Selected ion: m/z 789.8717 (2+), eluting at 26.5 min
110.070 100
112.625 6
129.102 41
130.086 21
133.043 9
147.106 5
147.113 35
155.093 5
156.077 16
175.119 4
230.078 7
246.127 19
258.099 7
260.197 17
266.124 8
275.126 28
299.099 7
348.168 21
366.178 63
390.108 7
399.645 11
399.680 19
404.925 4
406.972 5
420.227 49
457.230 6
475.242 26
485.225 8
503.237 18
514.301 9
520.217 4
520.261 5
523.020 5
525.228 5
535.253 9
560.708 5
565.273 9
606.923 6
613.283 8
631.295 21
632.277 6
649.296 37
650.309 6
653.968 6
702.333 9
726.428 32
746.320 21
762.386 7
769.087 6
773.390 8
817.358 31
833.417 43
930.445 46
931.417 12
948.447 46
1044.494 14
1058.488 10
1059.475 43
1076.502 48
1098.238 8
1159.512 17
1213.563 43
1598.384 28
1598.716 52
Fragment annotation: 147.11 y1 +K | 260.20 y2 +L | 420.23 y3 +C(cam) | 535.25 y4 +D | 649.30 y5 +N | 762.39 y6 +I | 833.42 y7 +A | 948.45 y8 +D | 1076.50 y9 +Q | 1213.56 y10 +H | 366.18 b3 +LDH | 503.24 b4 +H | 631.30 b5 +Q | 746.32 b6 +D | 817.36 b7 +A | 930.45 b8 +I | 1044.49 b9 +N | 1159.51 b10 +D | 129.10 y1-H2O | 130.09 y1-NH3 | 632.28 y5-NH3 | 931.42 y8-NH3 | 1058.49 y9-H2O | 1059.48 y9-NH3 | 348.17 b3-H2O | 485.23 b4-H2O | 613.28 b5-H2O | 475.24 a4 | 230.08 ND internal | 266.12 HQ internal | 275.13 HH internal | 390.11 NDC(cam) internal | 110.07 immonium H | 133.04 immonium C(cam)
Assignment: LDHHQDAINDC(cam)LK - 0.99
Elemental formula: C65H103N21O23S | Error: +2.0 ppm | Cleavages seen: 10 of 12 | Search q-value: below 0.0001 | Protein's organism: Schistosoma mansoni | Precursor neutral mass: 1577.729 Da

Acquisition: Organism: Schistosoma mansoni. Sample details: material: esophageal fragment; time: adult, 45 days after mouse infection. The proteins underwent trypsin digestion.